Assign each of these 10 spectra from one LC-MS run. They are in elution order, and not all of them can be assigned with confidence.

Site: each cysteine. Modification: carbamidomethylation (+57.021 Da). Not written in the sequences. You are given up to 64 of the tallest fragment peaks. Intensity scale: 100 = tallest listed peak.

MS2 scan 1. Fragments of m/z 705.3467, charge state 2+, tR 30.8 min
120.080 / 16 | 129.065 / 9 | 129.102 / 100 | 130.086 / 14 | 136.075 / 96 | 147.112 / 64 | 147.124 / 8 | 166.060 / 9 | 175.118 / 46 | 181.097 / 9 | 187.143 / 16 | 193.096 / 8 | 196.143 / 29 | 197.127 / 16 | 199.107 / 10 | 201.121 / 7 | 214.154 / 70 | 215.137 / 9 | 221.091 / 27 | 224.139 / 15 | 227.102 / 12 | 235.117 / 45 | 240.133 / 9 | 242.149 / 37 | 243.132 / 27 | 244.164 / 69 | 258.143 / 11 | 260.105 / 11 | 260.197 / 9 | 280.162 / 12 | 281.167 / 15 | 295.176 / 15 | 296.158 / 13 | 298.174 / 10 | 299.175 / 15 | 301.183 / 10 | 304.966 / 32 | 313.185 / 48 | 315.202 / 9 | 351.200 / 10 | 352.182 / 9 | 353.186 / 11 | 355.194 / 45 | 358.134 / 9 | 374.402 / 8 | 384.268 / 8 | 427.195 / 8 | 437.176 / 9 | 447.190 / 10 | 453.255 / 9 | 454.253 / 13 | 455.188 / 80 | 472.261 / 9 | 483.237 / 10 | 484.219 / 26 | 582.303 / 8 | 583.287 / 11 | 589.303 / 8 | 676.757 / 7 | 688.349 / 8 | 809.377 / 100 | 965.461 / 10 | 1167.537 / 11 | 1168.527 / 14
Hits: {"QLAMGVPEKPHSD at M+1": "confident"}
Backbone bonds with an ion: 7 of 12 | Neutral mass: 1408.679 Da (M+1 peak) | Residues whose order the peaks leave open: Q1-L2, G5-V6, P7-E8, H11-D13
Ions assigned: 358.134 [y3] | 455.188 [y4] | 583.287 [y5] | 809.377 [y7] | 965.461 [y9] | 483.237 [y9²⁺] | 1167.537 [y11] | 242.149 [b2] | 313.185 [b3] | 437.176 [y4-H2O] | 224.139 [b2-H2O] | 295.176 [b3-H2O] | 296.158 [b3-NH3] | 427.195 [b4-NH3] | 484.219 [b5-NH3] | 582.303 [b6-H2O] | 214.154 [a2] | 260.105 [internal-AMG] | 355.194 [internal-PEK] | 589.303 [internal-PEKPH]

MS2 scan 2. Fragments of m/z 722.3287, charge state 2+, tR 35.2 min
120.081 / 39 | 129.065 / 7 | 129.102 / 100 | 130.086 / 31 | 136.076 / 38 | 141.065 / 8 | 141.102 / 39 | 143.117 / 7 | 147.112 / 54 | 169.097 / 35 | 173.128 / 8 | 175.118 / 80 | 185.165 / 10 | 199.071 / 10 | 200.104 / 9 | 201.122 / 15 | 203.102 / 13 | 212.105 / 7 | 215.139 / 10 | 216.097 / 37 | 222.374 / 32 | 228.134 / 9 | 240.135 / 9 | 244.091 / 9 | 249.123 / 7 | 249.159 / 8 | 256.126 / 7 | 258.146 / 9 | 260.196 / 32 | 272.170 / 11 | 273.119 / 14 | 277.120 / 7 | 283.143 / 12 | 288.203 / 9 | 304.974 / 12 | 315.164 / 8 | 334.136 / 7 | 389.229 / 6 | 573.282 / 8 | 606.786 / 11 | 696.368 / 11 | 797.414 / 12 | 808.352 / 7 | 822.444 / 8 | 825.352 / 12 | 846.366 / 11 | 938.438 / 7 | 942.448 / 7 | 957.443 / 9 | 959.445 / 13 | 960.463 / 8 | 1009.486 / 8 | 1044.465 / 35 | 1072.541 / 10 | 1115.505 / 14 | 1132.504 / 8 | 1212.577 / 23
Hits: {"TEPASCTSTVFSR at M+1": "confident"}
Backbone bonds with an ion: 7 of 12 | Neutral mass: 1442.643 Da (M+1 peak) | Residues whose order the peaks leave open: T1-E2, S8-S12
Ions assigned: 175.118 [y1] | 696.368 [y6] | 797.414 [y7] | 957.443 [y8] | 1044.465 [y9] | 1115.505 [y10] | 1212.577 [y11] | 606.786 [y11²⁺] | 203.102 [a2] | 120.081 [Imm-F]

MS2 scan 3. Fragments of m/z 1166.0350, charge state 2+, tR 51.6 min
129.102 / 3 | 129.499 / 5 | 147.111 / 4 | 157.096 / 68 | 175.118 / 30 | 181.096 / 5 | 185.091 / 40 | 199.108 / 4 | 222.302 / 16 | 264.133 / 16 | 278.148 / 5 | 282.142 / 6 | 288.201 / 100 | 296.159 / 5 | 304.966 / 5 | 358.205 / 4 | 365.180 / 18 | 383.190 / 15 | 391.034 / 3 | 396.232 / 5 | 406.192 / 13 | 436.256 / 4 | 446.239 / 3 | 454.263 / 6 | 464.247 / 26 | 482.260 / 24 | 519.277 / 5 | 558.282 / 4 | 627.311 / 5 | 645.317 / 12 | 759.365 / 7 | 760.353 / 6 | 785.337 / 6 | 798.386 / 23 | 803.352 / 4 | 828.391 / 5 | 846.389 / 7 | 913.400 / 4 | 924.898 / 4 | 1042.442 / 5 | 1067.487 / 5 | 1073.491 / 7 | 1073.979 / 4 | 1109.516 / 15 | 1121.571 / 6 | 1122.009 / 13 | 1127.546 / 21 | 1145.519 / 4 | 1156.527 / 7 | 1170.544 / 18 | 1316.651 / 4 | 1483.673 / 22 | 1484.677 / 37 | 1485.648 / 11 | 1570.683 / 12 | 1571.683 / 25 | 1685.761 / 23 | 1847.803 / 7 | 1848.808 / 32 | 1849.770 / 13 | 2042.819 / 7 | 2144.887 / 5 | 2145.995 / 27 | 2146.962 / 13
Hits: {"SPPTVYNSPTDKEDYMTDLR at M+2": "confident"}
Backbone bonds with an ion: 13 of 19 | Neutral mass: 2330.055 Da (M+2 peak) | Residues whose order the peaks leave open: S1-P2, P9-D11, Y15-D18
Ions assigned: 175.118 [y1] | 288.201 [y2] | 798.386 [y6] | 913.400 [y7] | 1042.442 [y8] | 1170.544 [y9] | 1483.673 [y12] | 1570.683 [y13] | 1847.803 [y15] | 185.091 [b2] | 282.142 [b3] | 383.190 [b4] | 482.260 [b5] | 645.317 [b6] | 759.365 [b7] | 846.389 [b8] | 264.133 [b3-H2O] | 365.180 [b4-H2O] | 464.247 [b5-H2O] | 627.311 [b6-H2O] | 828.391 [b8-H2O] | 157.096 [a2] | 454.263 [a5] | 1156.527 [precursor-NH3²⁺] | 181.096 [internal-PT-H2O] | 199.108 [internal-PT] | 278.148 [internal-PPT-H2O] | 296.159 [internal-PPT] | 1484.677 [y12 13C] | 1571.683 [y13 13C] | 1848.808 [y15 13C]

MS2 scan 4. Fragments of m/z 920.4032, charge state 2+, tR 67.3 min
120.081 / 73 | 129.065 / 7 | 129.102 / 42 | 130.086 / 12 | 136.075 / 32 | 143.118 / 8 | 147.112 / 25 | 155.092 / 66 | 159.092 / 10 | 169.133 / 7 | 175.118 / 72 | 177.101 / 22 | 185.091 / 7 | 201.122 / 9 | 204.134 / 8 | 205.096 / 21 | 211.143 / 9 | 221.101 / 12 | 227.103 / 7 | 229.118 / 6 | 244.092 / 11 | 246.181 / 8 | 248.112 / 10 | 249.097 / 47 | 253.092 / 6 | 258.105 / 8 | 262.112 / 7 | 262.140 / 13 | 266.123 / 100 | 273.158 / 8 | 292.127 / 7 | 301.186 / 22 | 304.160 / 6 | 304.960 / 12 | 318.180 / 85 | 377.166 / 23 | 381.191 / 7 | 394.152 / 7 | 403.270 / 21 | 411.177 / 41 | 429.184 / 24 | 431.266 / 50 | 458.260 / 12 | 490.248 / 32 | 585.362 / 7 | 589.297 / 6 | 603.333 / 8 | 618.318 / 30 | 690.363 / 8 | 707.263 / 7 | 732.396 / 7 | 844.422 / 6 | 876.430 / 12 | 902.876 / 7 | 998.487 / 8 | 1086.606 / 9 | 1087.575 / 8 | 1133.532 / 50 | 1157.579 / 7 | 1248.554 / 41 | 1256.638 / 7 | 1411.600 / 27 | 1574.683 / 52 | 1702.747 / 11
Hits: {"HQYYN[Deamidated]QEWTLWDR": "confident"}
Backbone bonds with an ion: 8 of 12 | Neutral mass: 1838.792 Da | Residues whose order the peaks leave open: Q6-E7, T9-D12
Ions assigned: 175.118 [y1] | 690.363 [y5] | 876.430 [y6] | 1133.532 [y8] | 1248.554 [y9] | 1574.683 [y11] | 1702.747 [y12] | 266.123 [b2] | 429.184 [b3] | 248.112 [b2-H2O] | 249.097 [b2-NH3] | 411.177 [b3-H2O] | 244.092 [internal-N[Deamidated]Q] | 258.105 [internal-QE] | 292.127 [internal-QY] | 136.075 [Imm-Y] | 159.092 [Imm-W]

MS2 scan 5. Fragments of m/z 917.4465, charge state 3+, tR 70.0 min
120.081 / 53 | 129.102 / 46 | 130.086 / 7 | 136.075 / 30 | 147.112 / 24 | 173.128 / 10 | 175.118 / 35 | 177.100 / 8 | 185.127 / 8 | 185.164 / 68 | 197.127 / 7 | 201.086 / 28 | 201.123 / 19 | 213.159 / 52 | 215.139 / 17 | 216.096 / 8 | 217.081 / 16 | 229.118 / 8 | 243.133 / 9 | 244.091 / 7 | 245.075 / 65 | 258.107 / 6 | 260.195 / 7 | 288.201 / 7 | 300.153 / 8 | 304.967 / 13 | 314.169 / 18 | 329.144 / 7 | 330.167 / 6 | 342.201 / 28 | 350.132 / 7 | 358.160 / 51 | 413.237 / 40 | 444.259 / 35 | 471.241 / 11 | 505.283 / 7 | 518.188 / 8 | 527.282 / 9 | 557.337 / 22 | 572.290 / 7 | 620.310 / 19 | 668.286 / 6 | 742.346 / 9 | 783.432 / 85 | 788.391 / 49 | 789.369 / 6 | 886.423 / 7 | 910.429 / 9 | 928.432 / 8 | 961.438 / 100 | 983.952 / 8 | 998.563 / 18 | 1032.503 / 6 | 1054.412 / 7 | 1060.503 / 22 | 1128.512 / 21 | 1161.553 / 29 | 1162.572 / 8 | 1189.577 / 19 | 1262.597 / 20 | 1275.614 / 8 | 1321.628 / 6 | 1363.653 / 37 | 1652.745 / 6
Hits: {"LVEAIEQAELDSECYSKPELPATR at M+2": "fairly confident"}
Backbone bonds with an ion: 9 of 23 | Neutral mass: 2749.318 Da (M+2 peak) | Residues whose order the peaks leave open: L1-V2, I5-Q7, A8-L10, D11-Y15, S16-E19, P21-T23
Ions assigned: 175.118 [y1] | 444.259 [y4] | 557.337 [y5] | 998.563 [y9] | 1652.745 [y14] | 213.159 [b2] | 342.201 [b3] | 413.237 [b4] | 783.432 [b7] | 185.164 [a2] | 300.153 [internal-VEA] | 314.169 [internal-EAI] | 329.144 [internal-EQA] | 358.160 [internal-ELD] | 136.075 [Imm-Y]

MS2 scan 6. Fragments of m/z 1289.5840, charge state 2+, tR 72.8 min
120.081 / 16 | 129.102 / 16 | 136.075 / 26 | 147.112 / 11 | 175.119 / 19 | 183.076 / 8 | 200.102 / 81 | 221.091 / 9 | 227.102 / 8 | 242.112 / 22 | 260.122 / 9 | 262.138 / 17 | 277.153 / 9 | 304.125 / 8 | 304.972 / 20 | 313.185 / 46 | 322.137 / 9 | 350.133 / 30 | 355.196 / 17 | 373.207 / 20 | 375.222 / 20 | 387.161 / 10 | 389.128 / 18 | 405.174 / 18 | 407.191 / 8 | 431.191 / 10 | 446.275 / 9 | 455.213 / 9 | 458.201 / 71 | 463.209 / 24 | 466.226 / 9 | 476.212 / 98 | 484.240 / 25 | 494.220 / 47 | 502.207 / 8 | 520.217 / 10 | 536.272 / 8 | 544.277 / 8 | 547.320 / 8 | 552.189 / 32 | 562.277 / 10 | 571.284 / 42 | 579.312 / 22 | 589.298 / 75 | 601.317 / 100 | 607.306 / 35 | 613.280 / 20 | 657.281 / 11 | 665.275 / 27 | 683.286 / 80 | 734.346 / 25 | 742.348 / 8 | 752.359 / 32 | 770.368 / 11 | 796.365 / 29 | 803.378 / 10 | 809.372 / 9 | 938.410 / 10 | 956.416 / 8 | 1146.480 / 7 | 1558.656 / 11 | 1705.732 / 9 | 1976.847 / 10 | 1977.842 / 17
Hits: {"AQIMADELFSSHTDLDSDPELDK at M+1": "fairly confident"}
Backbone bonds with an ion: 8 of 22 | Neutral mass: 2577.153 Da (M+1 peak) | Residues whose order the peaks leave open: A1-Q2, M4-L8, F9-D16, S17-D18, P19-E20
Ions assigned: 147.112 [y1] | 262.138 [y2] | 375.222 [y3] | 601.317 [y5] | 803.378 [y7] | 1705.732 [y15] | 200.102 [b2] | 313.185 [b3] | 1976.847 [b18] | 129.102 [y1-H2O] | 183.076 [b2-NH3] | 304.125 [internal-FSS-H2O] | 322.137 [internal-FSS] | 431.191 [internal-IMAD] | 455.213 [internal-DPEL] | 120.081 [Imm-F] | 1977.842 [b18 13C]

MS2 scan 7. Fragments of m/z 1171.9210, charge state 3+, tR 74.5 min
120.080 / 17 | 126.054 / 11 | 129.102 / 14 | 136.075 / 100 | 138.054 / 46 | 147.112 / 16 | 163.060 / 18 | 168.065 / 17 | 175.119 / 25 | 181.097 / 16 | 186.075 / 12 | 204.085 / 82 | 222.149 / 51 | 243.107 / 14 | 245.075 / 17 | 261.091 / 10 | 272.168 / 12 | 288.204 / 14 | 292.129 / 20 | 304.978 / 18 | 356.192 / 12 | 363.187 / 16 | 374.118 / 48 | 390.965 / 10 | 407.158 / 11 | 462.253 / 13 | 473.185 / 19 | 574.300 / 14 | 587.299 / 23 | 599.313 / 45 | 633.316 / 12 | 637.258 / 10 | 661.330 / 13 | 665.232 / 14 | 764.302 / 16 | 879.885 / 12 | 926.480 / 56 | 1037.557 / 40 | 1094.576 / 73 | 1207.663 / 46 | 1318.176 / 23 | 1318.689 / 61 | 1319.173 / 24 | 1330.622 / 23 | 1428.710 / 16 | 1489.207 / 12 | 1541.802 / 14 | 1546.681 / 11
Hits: {"YQDEEVLPPEHISPQVTNEVLGPELVHVSEK at M+2": "fairly confident"}
Backbone bonds with an ion: 12 of 30 | Neutral mass: 3512.741 Da (M+2 peak) | Residues whose order the peaks leave open: Y1-Q2, P8-V20, P23-V26, S29-E30
Ions assigned: 147.112 [y1] | 363.187 [y3] | 462.253 [y4] | 599.313 [y5] | 1037.557 [y9] | 1094.576 [y10] | 1207.663 [y11] | 1318.176 [y24²⁺] | 292.129 [b2] | 407.158 [b3] | 665.232 [b5] | 764.302 [b6] | 129.102 [y1-H2O] | 374.118 [internal-DEE] | 473.185 [internal-DEEV] | 574.300 [internal-PPEHI] | 661.330 [internal-PPEHIS] | 136.075 [Imm-Y]

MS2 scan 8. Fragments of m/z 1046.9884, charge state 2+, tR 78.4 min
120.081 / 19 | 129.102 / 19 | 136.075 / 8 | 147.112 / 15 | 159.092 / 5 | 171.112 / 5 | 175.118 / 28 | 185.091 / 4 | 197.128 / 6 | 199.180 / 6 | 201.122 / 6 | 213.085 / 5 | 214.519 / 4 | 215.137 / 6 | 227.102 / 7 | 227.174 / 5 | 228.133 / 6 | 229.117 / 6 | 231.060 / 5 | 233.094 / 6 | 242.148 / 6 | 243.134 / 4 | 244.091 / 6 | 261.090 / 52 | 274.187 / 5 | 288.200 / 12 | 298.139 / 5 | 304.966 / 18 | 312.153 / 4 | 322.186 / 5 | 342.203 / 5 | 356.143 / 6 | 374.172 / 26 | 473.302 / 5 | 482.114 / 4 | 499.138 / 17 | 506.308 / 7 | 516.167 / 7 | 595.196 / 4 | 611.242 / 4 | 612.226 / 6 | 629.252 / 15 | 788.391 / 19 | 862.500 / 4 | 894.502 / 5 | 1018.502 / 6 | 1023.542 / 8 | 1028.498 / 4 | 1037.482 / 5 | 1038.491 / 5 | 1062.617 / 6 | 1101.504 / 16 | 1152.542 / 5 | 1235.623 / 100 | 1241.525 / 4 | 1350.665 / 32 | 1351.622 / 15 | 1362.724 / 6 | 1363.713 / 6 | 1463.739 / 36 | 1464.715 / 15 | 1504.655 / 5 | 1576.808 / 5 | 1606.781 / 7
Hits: {"DDNGNILDPDETSTVALFR at M+1": "confident"}
Backbone bonds with an ion: 10 of 18 | Neutral mass: 2091.962 Da (M+1 peak) | Residues whose order the peaks leave open: N3-N5, P9-D10, T12-V15, A16-L17
Ions assigned: 175.118 [y1] | 322.186 [y2] | 506.308 [y4] | 894.502 [y8] | 1023.542 [y9] | 1235.623 [y11] | 1350.665 [y12] | 1463.739 [y13] | 1576.808 [y14] | 231.060 [b2] | 516.167 [b5] | 629.252 [b6] | 499.138 [b5-NH3] | 611.242 [b6-H2O] | 612.226 [b6-NH3] | 1037.482 [precursor-H2O²⁺] | 171.112 [internal-VA] | 185.091 [internal-DP-CO] | 199.180 [internal-IL-CO] | 201.122 [internal-TV] | 213.085 [internal-DP] | 227.174 [internal-IL] | 228.133 [internal-NI] | 229.117 [internal-LD] | 342.203 [internal-ILD] | 120.081 [Imm-F]

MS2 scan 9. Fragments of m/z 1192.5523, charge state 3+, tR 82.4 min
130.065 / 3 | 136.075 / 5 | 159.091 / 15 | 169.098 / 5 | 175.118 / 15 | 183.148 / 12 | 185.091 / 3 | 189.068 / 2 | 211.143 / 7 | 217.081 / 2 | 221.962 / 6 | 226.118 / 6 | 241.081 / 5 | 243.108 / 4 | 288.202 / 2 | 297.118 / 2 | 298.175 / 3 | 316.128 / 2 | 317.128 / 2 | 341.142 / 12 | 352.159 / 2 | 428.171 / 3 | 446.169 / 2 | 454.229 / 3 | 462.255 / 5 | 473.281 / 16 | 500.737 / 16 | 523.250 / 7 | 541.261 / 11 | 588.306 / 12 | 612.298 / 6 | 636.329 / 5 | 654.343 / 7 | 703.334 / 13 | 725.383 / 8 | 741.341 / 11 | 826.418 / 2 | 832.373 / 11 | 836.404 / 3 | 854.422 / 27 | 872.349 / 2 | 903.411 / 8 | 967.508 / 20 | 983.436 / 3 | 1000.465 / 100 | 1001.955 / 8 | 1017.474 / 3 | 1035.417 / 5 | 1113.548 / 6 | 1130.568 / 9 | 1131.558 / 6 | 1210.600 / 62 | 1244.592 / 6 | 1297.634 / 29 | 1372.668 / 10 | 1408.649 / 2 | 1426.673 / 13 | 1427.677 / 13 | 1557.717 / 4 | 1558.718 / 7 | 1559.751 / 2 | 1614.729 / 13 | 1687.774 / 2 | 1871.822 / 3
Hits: {"IPQDSIAEIYNQW[Oxidation]EEQGMESPLPAEDDNAIR at M+1": "tentative", "IPQDSIAEIYNQWEEQGM[Oxidation]ESPLPAEDDNAIR at M+1": "doubtful"}
Localization is not certain.
Neutral mass: 3574.635 Da (M+1 peak)
Ions assigned under the best match: 175.118 [y1] | 288.202 [y2] | 473.281 [y4] | 588.306 [y5] | 703.334 [y6] | 832.373 [y7] | 903.411 [y8] | 1000.465 [y9] | 500.737 [y9²⁺] | 1113.548 [y10] | 1210.600 [y11] | 1297.634 [y12] | 1426.673 [y13] | 1557.717 [y14] | 1614.729 [y15] | 1871.822 [y17] | 211.143 [b2] | 454.229 [b4] | 541.261 [b5] | 654.343 [b6] | 725.383 [b7] | 854.422 [b8] | 967.508 [b9] | 1130.568 [b10] | 1372.668 [b12] | 983.436 [y9-NH3] | 523.250 [b5-H2O] | 636.329 [b6-H2O] | 836.404 [b8-H2O] | 183.148 [a2] | 169.098 [internal-PA] | 185.091 [internal-SP] | 189.068 [internal-GM] | 217.081 [internal-ES] | 226.118 [internal-PQ] | 243.108 [internal-NQ] | 298.175 [internal-SPL] | 317.128 [internal-QGM] | 341.142 [internal-PQD] | 446.169 [internal-EQGM] | 612.298 [internal-PQDSIA] | 136.075 [Imm-Y] | 159.091 [Imm-W] | 1427.677 [y13 13C] | 1558.718 [y14 13C]

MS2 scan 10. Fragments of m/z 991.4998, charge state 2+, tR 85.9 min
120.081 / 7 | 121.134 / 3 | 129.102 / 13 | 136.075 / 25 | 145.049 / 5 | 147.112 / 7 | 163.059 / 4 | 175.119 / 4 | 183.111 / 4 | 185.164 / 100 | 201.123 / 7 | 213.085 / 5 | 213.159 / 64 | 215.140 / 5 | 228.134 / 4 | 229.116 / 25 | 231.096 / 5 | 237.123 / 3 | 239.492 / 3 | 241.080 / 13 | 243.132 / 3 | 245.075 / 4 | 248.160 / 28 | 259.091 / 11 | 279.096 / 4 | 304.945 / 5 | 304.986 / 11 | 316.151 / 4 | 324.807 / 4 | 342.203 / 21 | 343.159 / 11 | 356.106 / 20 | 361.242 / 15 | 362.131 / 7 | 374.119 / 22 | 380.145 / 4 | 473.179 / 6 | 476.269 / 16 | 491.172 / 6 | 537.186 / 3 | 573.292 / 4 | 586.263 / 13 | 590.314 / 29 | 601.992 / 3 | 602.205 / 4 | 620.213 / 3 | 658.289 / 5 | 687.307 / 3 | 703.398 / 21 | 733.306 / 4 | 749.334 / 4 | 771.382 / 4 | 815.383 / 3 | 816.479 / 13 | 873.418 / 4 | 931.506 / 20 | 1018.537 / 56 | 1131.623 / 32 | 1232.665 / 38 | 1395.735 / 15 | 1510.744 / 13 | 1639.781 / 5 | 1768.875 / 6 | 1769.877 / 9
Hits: {"IVEEDYTLSDILNDITK at M+1": "confident"}
Backbone bonds with an ion: 15 of 16 | Neutral mass: 1980.985 Da (M+1 peak) | Residues whose order the peaks leave open: I1-V2
Ions assigned: 147.112 [y1] | 248.160 [y2] | 361.242 [y3] | 476.269 [y4] | 590.314 [y5] | 703.398 [y6] | 816.479 [y7] | 931.506 [y8] | 1018.537 [y9] | 1131.623 [y10] | 1232.665 [y11] | 1395.735 [y12] | 1510.744 [y13] | 1639.781 [y14] | 213.159 [b2] | 342.203 [b3] | 586.263 [b5] | 749.334 [b6] | 129.102 [y1-H2O] | 573.292 [y5-NH3] | 185.164 [a2] | 183.111 [internal-LS-H2O] | 201.123 [internal-LS] | 215.140 [internal-TL] | 228.134 [internal-LN] | 229.116 [internal-VE] | 231.096 [internal-EE-CO] | 241.080 [internal-EE-H2O] | 245.075 [internal-ED] | 259.091 [internal-EE] | 279.096 [internal-DY] | 316.151 [internal-LSD] | 343.159 [internal-LND] | 356.106 [internal-EED-H2O] | 362.131 [internal-DYT-H2O] | 374.119 [internal-EED] | 380.145 [internal-DYT] | 136.075 [Imm-Y]

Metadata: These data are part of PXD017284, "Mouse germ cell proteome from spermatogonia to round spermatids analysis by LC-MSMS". The sample was obtained from Mus musculus. Sample conditions: material: male germ cells; fraction: fraction 1. enzyme=trypsin. MS2 spectra: HCD, acquired on Q Exactive HF.